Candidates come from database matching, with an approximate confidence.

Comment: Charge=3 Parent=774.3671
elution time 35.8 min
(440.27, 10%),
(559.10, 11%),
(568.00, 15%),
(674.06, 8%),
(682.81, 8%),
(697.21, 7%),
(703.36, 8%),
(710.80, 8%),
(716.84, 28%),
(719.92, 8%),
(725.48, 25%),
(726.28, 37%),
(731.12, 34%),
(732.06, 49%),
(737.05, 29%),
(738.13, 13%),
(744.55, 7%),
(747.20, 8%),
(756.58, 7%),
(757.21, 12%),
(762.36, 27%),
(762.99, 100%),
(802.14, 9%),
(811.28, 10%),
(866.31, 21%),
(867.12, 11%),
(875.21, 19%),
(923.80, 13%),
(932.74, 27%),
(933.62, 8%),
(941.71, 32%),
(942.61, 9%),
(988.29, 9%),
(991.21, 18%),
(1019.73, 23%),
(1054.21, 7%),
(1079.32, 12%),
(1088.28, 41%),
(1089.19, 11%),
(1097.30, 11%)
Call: [Acetyl]-ATNEDQKQTESGRHQEVGHK, probability 99%
PTMs: acetylation on the N-terminus
Calculated monoisotopic mass: 2320.0792 Da
Explained intensity: 36%
Cleavages seen: 11 of 19
Protein: caffeoyl-CoA O-methyltransferase (KIW84_073245, A0A9D4VQD5)
Location: 2-21
Taxon: Pisum sativum
Order taken from the database: N3-D5, Q6-K7, T9-E10, S11-R13, H14-E16
Ion assignments:
(440.27, 10%) (y4),
(559.10, 11%) (n/a),
(568.00, 15%) (y10^2+),
(674.06, 8%) (n/a),
(682.81, 8%) (y12^2+),
(697.21, 7%) (n/a),
(703.36, 8%) (y18^3+),
(710.80, 8%) (n/a),
(716.84, 28%) (n/a),
(719.92, 8%) (n/a),
(725.48, 25%) (n/a),
(726.28, 37%) (n/a),
(731.12, 34%) (n/a),
(732.06, 49%) (n/a),
(737.05, 29%) (y19^3+),
(738.13, 13%) (n/a),
(744.55, 7%) (b13^2+),
(747.20, 8%) (y13^2+),
(756.58, 7%) (n/a),
(757.21, 12%) (n/a),
(762.36, 27%) (n/a),
(762.99, 100%) (n/a),
(802.14, 9%) (y14-H2O^2+),
(811.28, 10%) (b7-H2O or y14^2+),
(866.31, 21%) (n/a),
(867.12, 11%) (n/a),
(875.21, 19%) (y15^2+),
(923.80, 13%) (n/a),
(932.74, 27%) (y16^2+ or b16-H2O^2+),
(933.62, 8%) (n/a),
(941.71, 32%) (b16^2+),
(942.61, 9%) (n/a),
(988.29, 9%) (n/a),
(991.21, 18%) (b17^2+),
(1019.73, 23%) (b18^2+),
(1054.21, 7%) (y18^2+),
(1079.32, 12%) (n/a),
(1088.28, 41%) (b19^2+),
(1089.19, 11%) (n/a),
(1097.30, 11%) (n/a)

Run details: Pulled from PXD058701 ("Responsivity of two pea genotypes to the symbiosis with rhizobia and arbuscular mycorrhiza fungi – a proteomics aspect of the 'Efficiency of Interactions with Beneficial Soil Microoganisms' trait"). Biological source: Lathyrus oleraceus. Sample conditions: strain: k-3358 (low responsive); material: root; treatment: non-inoculated control; time: 4 weeks growth; medium: non-sterile soil. Digestion was done with trypsin. Fragmentation: CID; instrument: LTQ Orbitrap. Fragment m/z values are accurate only to about 0.5.